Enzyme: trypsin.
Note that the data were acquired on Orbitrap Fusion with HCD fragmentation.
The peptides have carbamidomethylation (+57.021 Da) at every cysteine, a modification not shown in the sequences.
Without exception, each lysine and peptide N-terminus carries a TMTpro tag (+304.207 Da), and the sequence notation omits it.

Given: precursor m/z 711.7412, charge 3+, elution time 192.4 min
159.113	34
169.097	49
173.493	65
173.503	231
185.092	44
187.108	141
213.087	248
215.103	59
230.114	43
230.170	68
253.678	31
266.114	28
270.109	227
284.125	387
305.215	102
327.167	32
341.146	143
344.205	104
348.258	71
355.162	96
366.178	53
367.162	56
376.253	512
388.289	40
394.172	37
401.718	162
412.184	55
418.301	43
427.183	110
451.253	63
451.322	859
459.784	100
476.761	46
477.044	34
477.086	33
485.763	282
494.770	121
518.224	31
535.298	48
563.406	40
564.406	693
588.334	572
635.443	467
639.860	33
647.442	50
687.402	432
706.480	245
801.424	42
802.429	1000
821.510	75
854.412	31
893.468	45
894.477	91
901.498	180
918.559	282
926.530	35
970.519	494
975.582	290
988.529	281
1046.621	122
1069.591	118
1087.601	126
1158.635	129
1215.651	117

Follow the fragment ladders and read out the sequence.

The precursor sits at m/z 711.7412 with charge 3+, so the neutral mass is 2132.202 Da.

y ions, from the C-terminus, starting at water plus a proton (19.018):
y1 451.322: +432.304 = K(+304.21)
y2 564.406: +113.084 = L/I
y3 635.443: +71.037 = A
y4 706.480: +71.037 = A
y5 821.510: +115.030 = D
y6 918.559: +97.049 = P
y7 975.582: +57.023 = G
y8 1046.621: +71.039 = A
From the final y ion to the full peptide (MH+): 1086.59 = a gap of unknown composition

Reading the b ions from the N-terminus, with a proton (1.007) as the start:
b1 376.253: +375.246 = A with the terminal +304.21
b3 588.334: +212.081 = perhaps D + P (order unknown)
b4 687.402: +99.068 = V
b5 802.429: +115.027 = D
b6 901.498: +99.069 = V
b7 988.529: +87.031 = S
b8 1087.601: +99.072 = V
b9 1158.635: +71.034 = A
b10 1215.651: +57.016 = G

These singly charged ions give only part of the sequence: A[212.081 Da]VDVSVAGPDAALK. Read L as L or I.

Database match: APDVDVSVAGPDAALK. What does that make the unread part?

212.081 Da is PD, whose residues add up to 212.080.
Whole peptide: calculated 2132.197 Da, measured 2132.202.

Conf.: 0.99
Annotation: internal-VS-CO 159.11, internal-VS-H2O 169.10, internal-PD-CO 185.09, internal-VS 187.11, internal-PD 213.09, internal-DV 215.10, internal-GPD 270.11, internal-PDA 284.13, intact tag 305.22, internal-AGPD 341.15, a1 348.26, internal-PDAA 355.16, b1 376.25, internal-PDVD 427.18, y1 451.32, y6 2+ 459.78, y2 564.41, b3 588.33, y3 635.44, b4 687.40, y4 706.48, b5 802.43, y5 821.51, b6 901.50, y6 918.56, b7-H2O 970.52, y7 975.58, b7 988.53, y8 1046.62, b8-H2O 1069.59, b8 1087.60, b9 1158.64, b10 1215.65